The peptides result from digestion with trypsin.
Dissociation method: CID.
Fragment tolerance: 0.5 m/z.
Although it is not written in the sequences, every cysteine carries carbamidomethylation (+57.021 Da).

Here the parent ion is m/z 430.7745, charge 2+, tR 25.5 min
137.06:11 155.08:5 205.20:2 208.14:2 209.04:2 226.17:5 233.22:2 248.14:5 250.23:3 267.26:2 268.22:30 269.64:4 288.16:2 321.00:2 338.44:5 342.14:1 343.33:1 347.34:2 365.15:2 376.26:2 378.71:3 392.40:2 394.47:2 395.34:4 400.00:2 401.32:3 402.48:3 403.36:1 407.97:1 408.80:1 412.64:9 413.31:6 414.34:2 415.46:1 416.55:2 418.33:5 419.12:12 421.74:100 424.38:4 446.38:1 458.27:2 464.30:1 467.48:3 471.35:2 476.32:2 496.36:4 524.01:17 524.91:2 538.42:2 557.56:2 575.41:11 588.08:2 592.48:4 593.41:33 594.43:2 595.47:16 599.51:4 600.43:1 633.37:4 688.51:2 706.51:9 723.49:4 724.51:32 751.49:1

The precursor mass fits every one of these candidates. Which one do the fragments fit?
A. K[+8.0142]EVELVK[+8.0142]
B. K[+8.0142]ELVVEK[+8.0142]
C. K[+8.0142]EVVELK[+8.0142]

Answer: C (K[+8.0142]EVVELK[+8.0142]). Looking at matched b and y ions, we get 7 for A, 4 for B and 9 for C.

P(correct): 99%
Annotated peaks: {"155.08": "y1+", "268.22": "y2+", "496.36": "y4+", "595.47": "y5+", "724.51": "y6+", "593.41": "b5+", "706.51": "b6+", "137.06": "y1-H2O+", "250.23": "y2-H2O+", "248.14": "b2-H2O+", "347.34": "b3-H2O+", "575.41": "b5-H2O+", "421.74": "p-H2O++", "594.43": "b5+ 13C"}